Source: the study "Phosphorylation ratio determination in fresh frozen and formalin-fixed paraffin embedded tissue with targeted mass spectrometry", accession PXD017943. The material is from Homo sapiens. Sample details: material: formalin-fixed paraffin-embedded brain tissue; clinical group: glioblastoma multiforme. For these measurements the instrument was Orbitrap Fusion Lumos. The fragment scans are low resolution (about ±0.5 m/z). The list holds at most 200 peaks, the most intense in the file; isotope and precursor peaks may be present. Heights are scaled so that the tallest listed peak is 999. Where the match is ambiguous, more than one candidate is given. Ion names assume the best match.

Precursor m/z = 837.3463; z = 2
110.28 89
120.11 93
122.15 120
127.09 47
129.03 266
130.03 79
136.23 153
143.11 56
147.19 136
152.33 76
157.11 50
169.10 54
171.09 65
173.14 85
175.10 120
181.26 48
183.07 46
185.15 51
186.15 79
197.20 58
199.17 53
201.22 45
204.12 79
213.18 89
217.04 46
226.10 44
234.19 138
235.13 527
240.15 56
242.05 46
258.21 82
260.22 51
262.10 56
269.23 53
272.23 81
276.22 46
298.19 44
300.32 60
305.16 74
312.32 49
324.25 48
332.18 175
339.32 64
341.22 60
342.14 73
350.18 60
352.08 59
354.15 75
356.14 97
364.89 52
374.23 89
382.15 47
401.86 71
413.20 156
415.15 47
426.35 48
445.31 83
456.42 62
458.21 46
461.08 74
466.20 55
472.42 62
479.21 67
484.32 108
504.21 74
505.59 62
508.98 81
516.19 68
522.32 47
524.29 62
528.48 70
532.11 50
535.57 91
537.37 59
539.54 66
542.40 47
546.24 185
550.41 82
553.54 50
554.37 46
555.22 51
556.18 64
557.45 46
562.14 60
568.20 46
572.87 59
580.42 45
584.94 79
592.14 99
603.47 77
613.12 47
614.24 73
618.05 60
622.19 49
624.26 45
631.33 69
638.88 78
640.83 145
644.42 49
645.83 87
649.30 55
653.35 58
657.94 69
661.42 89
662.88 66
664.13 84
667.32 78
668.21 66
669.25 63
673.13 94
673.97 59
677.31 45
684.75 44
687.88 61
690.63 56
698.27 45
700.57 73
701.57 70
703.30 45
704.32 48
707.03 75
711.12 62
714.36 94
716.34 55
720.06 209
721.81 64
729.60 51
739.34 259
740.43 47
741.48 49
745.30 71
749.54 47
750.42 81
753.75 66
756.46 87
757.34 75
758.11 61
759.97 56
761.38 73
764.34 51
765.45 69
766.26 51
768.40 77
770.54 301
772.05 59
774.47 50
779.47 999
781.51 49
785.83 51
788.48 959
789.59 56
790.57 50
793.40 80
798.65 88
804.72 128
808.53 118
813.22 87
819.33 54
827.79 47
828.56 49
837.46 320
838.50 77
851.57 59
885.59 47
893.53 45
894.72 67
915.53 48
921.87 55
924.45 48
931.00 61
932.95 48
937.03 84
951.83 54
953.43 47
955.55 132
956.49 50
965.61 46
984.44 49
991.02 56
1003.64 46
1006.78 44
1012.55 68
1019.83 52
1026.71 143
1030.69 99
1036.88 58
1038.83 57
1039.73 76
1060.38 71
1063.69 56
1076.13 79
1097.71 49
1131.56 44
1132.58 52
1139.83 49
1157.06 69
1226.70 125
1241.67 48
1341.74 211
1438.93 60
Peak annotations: 788.48 [prec-H3PO4^2+], 235.13 [b2], 129.03 [y1-H2O], 1341.74 [y13-H3PO4], 720.06 [y14-H3PO4^2+ or y13^2+], 546.24 [y6-H3PO4], 332.18 [b3-H2O], 147.19 [y1], 955.55 [y9-H3PO4], 1226.70 [y12-H3PO4], 808.53 [y8-H3PO4], 120.11 [imm F], 661.42 [y7-H3PO4], 374.23 [y4-H3PO4], 445.31 [y5-H3PO4], 550.41 [b5], 750.42 [b7-H2O], 204.12 [y2], 768.40 [b7], 461.08 [b4-H2O], 305.16 [y3], 479.21 [b4], 350.18 [b3], 956.49 [y9-H3PO4 M+1], 915.53 [b8], 217.04 [b2-H2O], 1131.56 [b10]
Candidate: HPDEAAFFDTAS(+79.97)TGK
Probability: 0.80
Runners-up: HPDEAAFFDT(+79.97)ASTGK (0.10)
The fragments leave the site open.
From protein: Fibrinogen alpha chain (FGA, P02671) | Precursor neutral mass: 1672.678 Da